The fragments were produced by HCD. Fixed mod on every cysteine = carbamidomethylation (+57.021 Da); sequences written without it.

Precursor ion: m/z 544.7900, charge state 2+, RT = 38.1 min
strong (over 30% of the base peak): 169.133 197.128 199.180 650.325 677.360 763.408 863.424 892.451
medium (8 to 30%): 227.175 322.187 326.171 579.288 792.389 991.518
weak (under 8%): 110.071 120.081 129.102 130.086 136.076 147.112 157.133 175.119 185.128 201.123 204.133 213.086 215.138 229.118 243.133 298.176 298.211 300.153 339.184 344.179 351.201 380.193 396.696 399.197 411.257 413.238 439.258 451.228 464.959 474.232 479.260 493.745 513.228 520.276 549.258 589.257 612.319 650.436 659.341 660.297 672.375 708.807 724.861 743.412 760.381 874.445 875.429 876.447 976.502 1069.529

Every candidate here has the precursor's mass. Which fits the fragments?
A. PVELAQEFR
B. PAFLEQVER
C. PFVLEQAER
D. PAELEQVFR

Answer: A

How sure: 99%
What each peak is:
| m/z | ion |
|---|---|
| 120.08 | immonium F |
| 157.13 | LA-CO internal |
| 169.13 | a2+ |
| 175.12 | y1+ |
| 185.13 | LA internal |
| 197.13 | b2+ |
| 201.12 | VE-CO internal |
| 215.14 | EL-CO internal |
| 229.12 | VE internal |
| 243.13 | EL internal |
| 298.18 | a3+ |
| 322.19 | y2+ |
| 326.17 | b3+ |
| 411.26 | a4+ |
| 413.24 | VELA internal |
| 439.26 | b4+ |
| 451.23 | y3+ |
| 579.29 | y4+ |
| 650.33 | y5+ |
| 763.41 | y6+ |
| 874.45 | y7-H2O+ |
| 875.43 | y7-NH3+ |
| 892.45 | y7+ |
| 991.52 | y8+ |